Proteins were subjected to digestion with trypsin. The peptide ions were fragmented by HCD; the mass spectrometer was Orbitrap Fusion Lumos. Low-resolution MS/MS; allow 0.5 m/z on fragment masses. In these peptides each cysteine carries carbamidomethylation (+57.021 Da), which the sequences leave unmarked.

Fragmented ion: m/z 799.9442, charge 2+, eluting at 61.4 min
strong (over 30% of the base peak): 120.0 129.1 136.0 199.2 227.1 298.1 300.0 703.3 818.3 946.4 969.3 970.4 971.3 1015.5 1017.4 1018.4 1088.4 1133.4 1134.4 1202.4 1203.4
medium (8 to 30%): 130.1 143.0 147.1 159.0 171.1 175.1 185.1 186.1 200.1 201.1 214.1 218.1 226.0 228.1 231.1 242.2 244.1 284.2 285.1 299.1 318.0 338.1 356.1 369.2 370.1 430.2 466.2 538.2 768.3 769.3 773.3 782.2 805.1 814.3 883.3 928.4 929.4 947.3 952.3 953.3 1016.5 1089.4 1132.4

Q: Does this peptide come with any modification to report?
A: No, there is none to report.

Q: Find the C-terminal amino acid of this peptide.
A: K, lysine.

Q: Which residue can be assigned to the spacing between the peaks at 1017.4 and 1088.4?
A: The difference is 71.0, which corresponds to alanine (A), residue mass 71.0.

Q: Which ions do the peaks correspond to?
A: y1 (147.1), y2 (218.1), y4 (430.2), y7 (703.3), y8 (818.3), y9 (946.4), y10 (1017.4), y11 (1088.4), y12 (1202.4), b2 (227.1), b3 (298.1), y2-17 (201.1), y9-18 (928.4), y9-17 (929.4), a2 (199.2), a4 (369.2), y9 iso1 (947.3), y10 iso1 (1018.4), y11 iso1 (1089.4), y12 iso1 (1203.4)

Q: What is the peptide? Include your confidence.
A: ILAVNAAQDSADLVAK (near certain)

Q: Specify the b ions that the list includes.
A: b2 and b3.